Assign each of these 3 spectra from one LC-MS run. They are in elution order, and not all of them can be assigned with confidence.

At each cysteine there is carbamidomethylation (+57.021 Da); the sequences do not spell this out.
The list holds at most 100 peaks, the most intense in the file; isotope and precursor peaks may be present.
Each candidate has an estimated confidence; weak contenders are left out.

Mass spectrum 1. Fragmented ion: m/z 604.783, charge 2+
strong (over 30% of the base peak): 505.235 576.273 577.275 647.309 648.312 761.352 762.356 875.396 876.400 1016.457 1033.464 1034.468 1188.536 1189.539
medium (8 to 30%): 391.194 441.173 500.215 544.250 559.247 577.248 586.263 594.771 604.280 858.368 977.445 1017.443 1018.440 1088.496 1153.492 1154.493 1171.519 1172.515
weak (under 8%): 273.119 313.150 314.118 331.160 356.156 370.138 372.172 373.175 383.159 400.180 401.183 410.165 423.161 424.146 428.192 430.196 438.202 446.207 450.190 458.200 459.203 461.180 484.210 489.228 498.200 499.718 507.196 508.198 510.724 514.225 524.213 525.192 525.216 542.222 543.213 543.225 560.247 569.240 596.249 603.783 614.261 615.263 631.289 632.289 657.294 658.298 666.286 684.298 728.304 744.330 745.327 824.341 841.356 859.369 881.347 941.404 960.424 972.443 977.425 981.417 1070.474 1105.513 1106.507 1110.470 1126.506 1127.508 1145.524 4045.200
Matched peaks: no ion series assigned
Top candidate: unidentified
Some peaks fit a peptide that may have been co-isolated: TAGTNNAANTDR, charge 2, m/z 603.28; its peaks: b4 (331.160), y3 (391.194), y4 (505.235), b6 (559.247), y5 (576.273), y6 (647.309), y7 (761.352), y8 (875.396), y10 (1033.464)

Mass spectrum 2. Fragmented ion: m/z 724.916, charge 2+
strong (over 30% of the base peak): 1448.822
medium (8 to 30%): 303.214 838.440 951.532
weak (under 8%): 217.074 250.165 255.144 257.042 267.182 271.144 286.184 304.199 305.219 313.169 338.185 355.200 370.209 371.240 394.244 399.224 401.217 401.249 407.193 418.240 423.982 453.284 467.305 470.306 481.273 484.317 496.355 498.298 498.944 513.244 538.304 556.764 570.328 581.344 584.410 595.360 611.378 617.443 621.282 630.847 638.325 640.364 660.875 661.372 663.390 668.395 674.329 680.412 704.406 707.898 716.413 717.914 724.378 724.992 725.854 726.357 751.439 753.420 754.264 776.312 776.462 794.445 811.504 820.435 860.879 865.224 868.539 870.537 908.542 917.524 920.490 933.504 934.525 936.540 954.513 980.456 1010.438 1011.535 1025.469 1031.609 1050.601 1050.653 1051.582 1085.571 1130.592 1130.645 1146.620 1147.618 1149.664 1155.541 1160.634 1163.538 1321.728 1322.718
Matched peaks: no ion series assigned
Top candidate: not identified

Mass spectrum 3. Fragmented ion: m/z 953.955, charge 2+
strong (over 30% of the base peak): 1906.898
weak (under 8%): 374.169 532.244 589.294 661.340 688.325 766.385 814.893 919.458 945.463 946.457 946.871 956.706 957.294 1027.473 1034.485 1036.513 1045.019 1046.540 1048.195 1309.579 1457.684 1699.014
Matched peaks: no ion series assigned
Top candidate: no peptide assigned

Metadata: The sample was sourced from Caulobacter vibrioides NA1000. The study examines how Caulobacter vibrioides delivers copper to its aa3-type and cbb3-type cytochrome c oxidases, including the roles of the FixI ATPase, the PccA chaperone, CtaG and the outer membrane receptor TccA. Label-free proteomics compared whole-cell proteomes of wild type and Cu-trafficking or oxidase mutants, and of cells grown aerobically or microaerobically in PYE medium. Conditions of this sample: strain: NA1000; material: whole cells. Proteins were proteolysed with trypsin. The instrument in this experiment was timsTOF Pro.